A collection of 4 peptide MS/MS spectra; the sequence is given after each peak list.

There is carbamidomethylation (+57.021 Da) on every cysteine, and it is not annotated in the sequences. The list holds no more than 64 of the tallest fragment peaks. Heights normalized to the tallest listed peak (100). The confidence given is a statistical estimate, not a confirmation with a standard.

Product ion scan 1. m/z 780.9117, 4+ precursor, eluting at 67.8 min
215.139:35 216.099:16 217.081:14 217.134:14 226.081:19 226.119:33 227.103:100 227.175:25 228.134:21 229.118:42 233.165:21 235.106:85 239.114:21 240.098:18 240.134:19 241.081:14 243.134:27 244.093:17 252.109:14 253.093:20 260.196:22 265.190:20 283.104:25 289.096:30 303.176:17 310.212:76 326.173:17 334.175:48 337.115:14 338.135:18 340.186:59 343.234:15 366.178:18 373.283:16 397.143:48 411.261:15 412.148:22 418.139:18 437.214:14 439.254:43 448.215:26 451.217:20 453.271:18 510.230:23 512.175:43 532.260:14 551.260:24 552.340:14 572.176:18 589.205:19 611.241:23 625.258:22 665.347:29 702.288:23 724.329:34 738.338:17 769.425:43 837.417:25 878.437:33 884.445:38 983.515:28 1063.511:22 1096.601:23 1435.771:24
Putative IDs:
#1 YAVICQENGLVPIVEPEILVDGSHDILK: 90%
Share of listed intensity explained: 19%
Cleavages seen: 9 of 27
Measured neutral mass: 3119.618 Da
Ions assigned: 235.106 [b2+], 260.196 [y2+], 334.175 [b3+], 373.283 [y3+], 769.425 [y7+], 884.445 [y8+], 983.515 [y9+], 1096.601 [y10+], 1435.771 [y13+]

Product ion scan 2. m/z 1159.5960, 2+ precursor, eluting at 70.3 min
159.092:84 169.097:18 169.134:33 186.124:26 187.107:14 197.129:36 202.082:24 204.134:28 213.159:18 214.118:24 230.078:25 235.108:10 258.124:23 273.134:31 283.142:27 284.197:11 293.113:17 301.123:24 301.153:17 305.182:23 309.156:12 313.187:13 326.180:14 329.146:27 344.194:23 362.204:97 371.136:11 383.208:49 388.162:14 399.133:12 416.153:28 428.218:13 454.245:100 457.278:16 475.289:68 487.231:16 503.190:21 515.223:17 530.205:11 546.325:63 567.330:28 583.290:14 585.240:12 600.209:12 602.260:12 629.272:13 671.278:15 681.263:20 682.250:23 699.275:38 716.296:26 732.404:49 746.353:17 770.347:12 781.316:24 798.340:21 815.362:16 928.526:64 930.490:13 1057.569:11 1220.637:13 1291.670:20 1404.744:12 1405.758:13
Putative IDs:
#1 VSNWDNVVLAYEPVWAIGTGK: 99%
Share of listed intensity explained: 81%
Cleavages seen: 17 of 20
Measured neutral mass: 2317.177 Da
Ions assigned: 159.092 [Imm-W], 169.097 [b2-H2O+], 169.134 [int PV-CO], 186.124 [y2-H2O+], 187.107 [b2+], 197.129 [int PV], 202.082 [int SN], 204.134 [y2+], 213.159 [int VL], 214.118 [int NV], 230.078 [int DN], 235.108 [int AY], 258.124 [int WA], 283.142 [b3-H2O+], 284.197 [int VLA], 293.113 [int YE], 301.153 [b3+], 305.182 [y3+], 313.187 [int NVV], 329.146 [int DNV], 344.194 [y4-H2O+], 362.204 [y4+], 383.208 [int PVW], 388.162 [int SNW], 428.218 [int DNVV], 454.245 [int PVWA], 457.278 [y5-H2O+], 475.289 [y5+], 487.231 [b4+], 503.190 [int SNWD], 515.223 [int WDNV], 546.325 [y6+], 567.330 [int PVWAI], 585.240 [b5-NH3+], 602.260 [b5+], 699.275 [b6-NH3+], 716.296 [b6+], 732.404 [y7+], 798.340 [b7-NH3+], 815.362 [b7+], 928.526 [y9+], 1057.569 [y10+], 1220.637 [y11+], 1291.670 [y12+], 1404.744 [y13+], 1405.758 [y13+ 13C]

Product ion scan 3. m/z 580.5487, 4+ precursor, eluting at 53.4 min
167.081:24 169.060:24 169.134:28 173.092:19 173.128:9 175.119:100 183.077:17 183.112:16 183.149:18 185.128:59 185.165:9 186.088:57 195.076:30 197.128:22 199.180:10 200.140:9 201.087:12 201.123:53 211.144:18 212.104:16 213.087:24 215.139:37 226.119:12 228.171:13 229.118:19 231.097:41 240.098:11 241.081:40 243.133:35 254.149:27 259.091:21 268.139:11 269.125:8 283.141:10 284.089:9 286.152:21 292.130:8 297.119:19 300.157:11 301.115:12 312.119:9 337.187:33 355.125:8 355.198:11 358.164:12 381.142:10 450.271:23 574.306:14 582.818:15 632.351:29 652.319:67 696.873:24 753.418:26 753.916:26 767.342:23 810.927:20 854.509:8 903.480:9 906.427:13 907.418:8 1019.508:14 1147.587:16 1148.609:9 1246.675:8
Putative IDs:
#1 ALEEANADLEVKIRDWYQR: 99%
Share of listed intensity explained: 36%
Cleavages seen: 9 of 18
Measured neutral mass: 2318.166 Da
Ions assigned: 175.119 [y1+], 185.128 [b2+], 286.152 [y2-NH3+], 300.157 [int ADL], 301.115 [int NAD], 358.164 [int DLE], 574.306 [y8-NH3++], 582.818 [y8++], 632.351 [y9++], 652.319 [y4+], 696.873 [y10++], 753.418 [y11++], 753.916 [y11++ 13C], 767.342 [y5+], 810.927 [y12++], 906.427 [y6-NH3+], 1019.508 [y7-NH3+], 1246.675 [y9-NH3+]

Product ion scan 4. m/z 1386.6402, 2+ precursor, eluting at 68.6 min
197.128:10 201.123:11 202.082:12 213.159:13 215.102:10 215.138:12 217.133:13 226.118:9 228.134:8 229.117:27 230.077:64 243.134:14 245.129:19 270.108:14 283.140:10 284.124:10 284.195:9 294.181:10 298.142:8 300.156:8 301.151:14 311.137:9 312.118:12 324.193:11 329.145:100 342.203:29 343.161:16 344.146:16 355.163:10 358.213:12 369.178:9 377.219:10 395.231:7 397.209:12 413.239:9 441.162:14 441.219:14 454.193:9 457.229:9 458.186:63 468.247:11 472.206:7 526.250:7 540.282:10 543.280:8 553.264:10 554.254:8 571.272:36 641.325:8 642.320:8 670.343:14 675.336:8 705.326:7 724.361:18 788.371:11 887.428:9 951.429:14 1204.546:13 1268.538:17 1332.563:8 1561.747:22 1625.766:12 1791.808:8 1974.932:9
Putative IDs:
#1 NDVELVAINDPFITTDYM[Oxidation]TYM[Oxidation]FK: 90%
Share of listed intensity explained: 76%
Cleavages seen: 9 of 22
Measured neutral mass: 2771.266 Da
Ions assigned: 197.128 [int IT-H2O], 201.123 [int VE-CO], 202.082 [a2+], 213.159 [int LV], 215.102 [int DV], 215.138 [int IT], 217.133 [int PF-CO], 228.134 [int IN], 229.117 [int VE], 230.077 [b2+], 243.134 [int EL], 245.129 [int PF], 284.195 [int LVA], 294.181 [y2+], 301.151 [a3+], 311.137 [b3-H2O+], 312.118 [b3-NH3+], 324.193 [int VEL-H2O], 329.145 [b3+], 342.203 [int VEL], 343.161 [int IND], 344.146 [int DVE], 358.213 [int PFI], 377.219 [y3-CH4SO+], 413.239 [int ELVA], 441.162 [b4-NH3+], 441.219 [y3+], 457.229 [int DVEL], 458.186 [b4+], 540.282 [y4-CH4SO+], 543.280 [a5+], 553.264 [b5-H2O+], 554.254 [b5-NH3+], 571.272 [b5+], 641.325 [y5-CH4SO+], 670.343 [b6+], 675.336 [int PFITTD], 705.326 [y5+], 724.361 [b7-NH3+], 951.429 [y7-CH4SO+], 1332.563 [y10+], 1625.766 [y13-CH4SO+]

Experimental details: Proteins were digested with trypsin. Peptide fragmentation: HCD.